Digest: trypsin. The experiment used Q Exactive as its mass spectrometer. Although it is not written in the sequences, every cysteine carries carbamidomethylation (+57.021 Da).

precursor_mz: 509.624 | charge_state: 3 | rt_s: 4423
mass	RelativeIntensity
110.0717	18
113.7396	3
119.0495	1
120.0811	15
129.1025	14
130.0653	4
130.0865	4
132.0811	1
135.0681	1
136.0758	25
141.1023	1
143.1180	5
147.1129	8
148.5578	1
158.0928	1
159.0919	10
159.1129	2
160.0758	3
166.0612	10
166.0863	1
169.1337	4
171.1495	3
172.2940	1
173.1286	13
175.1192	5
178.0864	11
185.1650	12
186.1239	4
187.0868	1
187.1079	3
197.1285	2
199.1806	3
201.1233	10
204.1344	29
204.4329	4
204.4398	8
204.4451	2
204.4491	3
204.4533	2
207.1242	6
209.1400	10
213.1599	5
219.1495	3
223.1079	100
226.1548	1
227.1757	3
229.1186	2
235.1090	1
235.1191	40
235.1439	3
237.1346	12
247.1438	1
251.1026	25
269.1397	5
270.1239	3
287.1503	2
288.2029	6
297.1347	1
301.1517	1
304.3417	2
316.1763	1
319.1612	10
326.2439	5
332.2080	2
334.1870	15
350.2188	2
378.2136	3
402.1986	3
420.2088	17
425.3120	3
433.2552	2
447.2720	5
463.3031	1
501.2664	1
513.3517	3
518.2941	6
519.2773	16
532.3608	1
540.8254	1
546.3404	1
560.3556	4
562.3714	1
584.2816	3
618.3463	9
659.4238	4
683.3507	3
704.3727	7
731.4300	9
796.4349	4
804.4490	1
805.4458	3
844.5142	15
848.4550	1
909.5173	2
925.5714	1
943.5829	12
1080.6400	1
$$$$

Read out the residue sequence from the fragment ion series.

The 3+ precursor ion, m/z 509.624, has neutral mass 1525.850 Da.

The y ions, taken from the C-terminus, build up from water plus a proton (19.018):
y1 147.1129: +128.0951 = K
y2 204.1344: +57.0215 = G
y3 319.1612: +115.0268 = D
y4 420.2088: +101.0476 = T
y5 519.2773: +99.0685 = V
y6 618.3463: +99.0690 = V
y7 731.4300: +113.0837 = L/I
y8 844.5142: +113.0842 = L/I
y9 943.5829: +99.0687 = V
y10 1080.6400: +137.0571 = H
From the last y ion up to MH+: 446.22 = residues left unassigned

b ladder, starting at 1.007 for a proton, read from the N-terminus:
b2 251.1026: +250.0953 = possibly S + Y (order not shown)
b ion 584.2816: +333.1790 = residues left unassigned
b ion 683.3507: +99.0691 = V
b ion 796.4349: +113.0842 = L/I
b ion 909.5173: +113.0824 = L/I

Between the cleavages of b 251.1026 and y 1080.6400, by the precursor mass: 196.12 = possibly P + V (order not shown)

Result: [250.0953][196.12]HVLLVVTDGK, incomplete where a mass is shown. Mass does not tell L from I, so L stands for either.

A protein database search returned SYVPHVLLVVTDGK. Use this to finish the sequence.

250.0953: SY, 250.095 by calculation
196.12: VP, 196.121 by calculation
The peptide's calculated mass is 1525.850 Da.

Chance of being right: 99%
Peak annotations: 147.11 (y1) | 204.13 (y2) | 319.16 (y3) | 420.21 (y4) | 519.28 (y5) | 618.35 (y6) | 731.43 (y7) | 844.51 (y8) | 943.58 (y9) | 1080.64 (y10) | 540.83 (y10++) | 251.10 (b2) | 584.28 (b5) | 683.35 (b6) | 796.43 (b7) | 909.52 (b8) | 129.10 (y1-H2O) | 130.09 (y1-NH3) | 186.12 (y2-H2O) | 187.11 (y2-NH3) | 301.15 (y3-H2O) | 402.20 (y4-H2O) | 501.27 (y5-H2O) | 925.57 (y9-H2O) | 223.11 (a2) | 169.13 (VP-CO internal) | 173.13 (VT-CO internal) | 185.17 (VL-CO internal) | 197.13 (VP internal) | 199.18 (LL-CO internal) | 201.12 (VT internal) | 207.12 (PH-CO internal) | 209.14 (HV-CO internal) | 213.16 (VL internal) | 227.18 (LL internal) | 235.12 (PH internal) | 237.13 (HV internal) | 326.24 (VLL internal) | 334.19 (VPH internal) | 350.22 (HVL internal) | 425.31 (VLLV internal) | 433.26 (VPHV internal) | 447.27 (PHVL internal) | 463.30 (HVLL internal) | 560.36 (PHVLL internal) | 659.42 (PHVLLV internal) | 110.07 (immonium H) | 136.08 (immonium Y)